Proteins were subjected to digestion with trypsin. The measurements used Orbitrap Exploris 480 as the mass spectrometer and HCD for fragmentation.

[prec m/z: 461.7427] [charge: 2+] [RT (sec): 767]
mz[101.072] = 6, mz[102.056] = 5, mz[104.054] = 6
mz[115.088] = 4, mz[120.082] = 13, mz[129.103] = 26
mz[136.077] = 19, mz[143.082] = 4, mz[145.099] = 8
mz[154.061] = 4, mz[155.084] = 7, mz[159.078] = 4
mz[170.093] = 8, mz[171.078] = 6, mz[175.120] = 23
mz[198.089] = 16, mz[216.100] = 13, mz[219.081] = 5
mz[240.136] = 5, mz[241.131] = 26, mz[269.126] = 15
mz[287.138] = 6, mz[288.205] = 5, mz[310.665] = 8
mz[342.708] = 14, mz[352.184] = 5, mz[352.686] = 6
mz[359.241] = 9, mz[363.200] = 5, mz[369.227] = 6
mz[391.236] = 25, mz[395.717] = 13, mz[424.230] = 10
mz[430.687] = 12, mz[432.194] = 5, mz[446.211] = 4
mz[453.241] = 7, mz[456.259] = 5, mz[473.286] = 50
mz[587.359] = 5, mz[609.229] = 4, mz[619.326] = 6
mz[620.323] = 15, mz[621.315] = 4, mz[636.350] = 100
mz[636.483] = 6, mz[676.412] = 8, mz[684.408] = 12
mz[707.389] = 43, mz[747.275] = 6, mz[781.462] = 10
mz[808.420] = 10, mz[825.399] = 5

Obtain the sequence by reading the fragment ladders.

The precursor m/z of 461.7427 at charge 2+ translates to a neutral mass of 921.471 Da.

y series, reading in from the C-terminus, initial value water plus a proton (19.018):
y1 175.120: +156.102 = R
y2 288.205: +113.085 = L/I
y3 359.241: +71.036 = A
y4 473.286: +114.045 = N
y5 636.350: +163.064 = Y
y6 707.389: +71.039 = A
Difference between MH+ and the last y ion: 215.09 = possibly N + T, or Q + S

Beginning at a proton (1.007), read the b ions from the N-terminus:
b? 216.100: +215.093 = possibly N + T, or Q + S
b? 287.138: +71.038 = A

The steps fix (215.093 Da)AYNALR, where a mass stands for residues that they leave open. L is written for L/I.

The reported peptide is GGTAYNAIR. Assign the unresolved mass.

The gap of 215.093 is GGT, calculated 215.091.
The peptide's calculated mass is 921.467 Da.

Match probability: 99%
Annotated peaks: 136.077 = imm. Y | 159.078 = int GT | 175.120 = y1 | 198.089 = b3-H2O | 216.100 = b3 | 269.126 = b4-H2O | 287.138 = b4 | 288.205 = y2 | 359.241 = y3 | 395.717 = y7-H2O++ | 424.230 = y8-H2O++ | 432.194 = b5-H2O | 456.259 = y4-NH3 | 473.286 = y4 | 619.326 = y5-NH3 | 636.350 = y5 | 707.389 = y6